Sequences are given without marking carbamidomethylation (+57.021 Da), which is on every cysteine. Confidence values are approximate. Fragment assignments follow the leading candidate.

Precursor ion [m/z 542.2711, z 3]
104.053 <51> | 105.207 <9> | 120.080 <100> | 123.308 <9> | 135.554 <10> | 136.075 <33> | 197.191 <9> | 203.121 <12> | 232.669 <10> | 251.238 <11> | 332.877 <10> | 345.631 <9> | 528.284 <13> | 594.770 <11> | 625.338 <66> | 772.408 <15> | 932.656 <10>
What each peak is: M immonium (104.053); F immonium (120.080); Y immonium (136.075); a2 (203.121); y4 (528.284); y5 (625.338); y6 (772.408)
Peptide: MVLTNYMFPQQPR
Conf.: fairly high
Mods: none; Formula: C73H113N19O19S2; Monoisotopic mass: 1623.7902 Da; Error: +0.8 ppm; Cleavages seen: 3 of 12; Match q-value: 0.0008; Organism: Homo sapiens

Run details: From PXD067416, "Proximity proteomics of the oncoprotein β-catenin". The sample analysed here came from Homo sapiens. Sample conditions: strain: HEK293T; material: cells, streptavidin pull-down of biotinylated proteins; treatment: biotin; dose: 500 µM biotin; time: 0.5 h biotin labelling; medium: DMEM with 10% fetal bovine serum. Proteolytic enzyme: trypsin. Instrument used: LTQ Orbitrap Velos. Fragmentation used: HCD.